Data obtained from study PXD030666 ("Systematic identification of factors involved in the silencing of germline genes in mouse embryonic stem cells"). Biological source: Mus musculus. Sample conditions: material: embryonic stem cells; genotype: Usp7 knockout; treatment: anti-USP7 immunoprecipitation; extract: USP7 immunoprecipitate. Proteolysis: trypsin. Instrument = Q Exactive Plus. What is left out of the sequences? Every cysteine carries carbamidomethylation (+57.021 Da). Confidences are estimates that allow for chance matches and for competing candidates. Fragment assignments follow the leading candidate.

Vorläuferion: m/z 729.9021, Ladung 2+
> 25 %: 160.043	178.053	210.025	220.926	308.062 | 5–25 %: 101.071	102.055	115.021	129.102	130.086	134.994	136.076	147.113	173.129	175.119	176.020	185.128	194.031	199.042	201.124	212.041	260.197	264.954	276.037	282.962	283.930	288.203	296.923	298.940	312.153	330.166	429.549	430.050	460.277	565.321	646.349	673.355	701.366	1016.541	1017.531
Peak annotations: y1+ = 147.113, y2+ = 260.197, y4+ = 460.277, y5+ = 646.349, y8+ = 1016.541, y9++ = 565.321, y11++ = 673.355, b2+ = 201.124, b3+ = 330.166, y1-H2O+ = 129.102, y1-NH3+ = 130.086, b3-H2O+ = 312.153, a2+ = 173.129, imm. Q = 101.071, imm. E = 102.055
Candidate: LSELNQKWEALK, probability 99%
PTMs: none | Molecular formula: C66H107N17O20 | Monoisotopic mass: 1457.7878 Da | Mass error: +1.2 ppm | Matched intensity: 24% | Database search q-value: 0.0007 | Protein match: Spectrin alpha chain, non-erythrocytic 1 (Sptan1, P16546) | Protein's organism: Mus musculus | Neutral mass: 1457.790 Da | Order not shown by the fragments: N5-K7, E9-A10